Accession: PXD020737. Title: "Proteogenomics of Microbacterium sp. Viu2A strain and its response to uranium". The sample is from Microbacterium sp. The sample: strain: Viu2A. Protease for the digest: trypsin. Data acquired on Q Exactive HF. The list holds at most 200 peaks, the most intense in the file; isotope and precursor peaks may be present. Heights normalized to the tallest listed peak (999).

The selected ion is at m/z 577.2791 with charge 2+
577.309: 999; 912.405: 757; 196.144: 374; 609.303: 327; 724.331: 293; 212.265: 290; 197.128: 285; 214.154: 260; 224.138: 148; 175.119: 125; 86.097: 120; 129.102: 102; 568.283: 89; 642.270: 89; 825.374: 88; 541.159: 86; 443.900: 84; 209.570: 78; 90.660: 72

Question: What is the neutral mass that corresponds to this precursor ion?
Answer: 1152.544 Da, i.e. (m/z − 1.00728) × 2.

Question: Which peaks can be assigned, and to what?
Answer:
- 175.12: y1 +R
- 609.30: y5
- 724.33: y6 +D
- 825.37: y7 +T
- 912.41: y8 +S
- 224.14: b2-H2O
- 214.15: a2
- 86.10: Imm-L/I

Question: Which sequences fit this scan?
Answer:
1) QLSTDTTMTR (confidence 0.99)

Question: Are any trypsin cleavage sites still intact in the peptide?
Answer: Count: 0.

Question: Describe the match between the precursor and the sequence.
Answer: Calculated m/z 577.2795 implies an error of -0.7 ppm.

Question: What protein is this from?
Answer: non-specific serine/threonine protein kinase (MLI01_01260, A0A4Y4B0H0, Microbacterium maritypicum), residues 314 to 323 (shared; other genes: 1).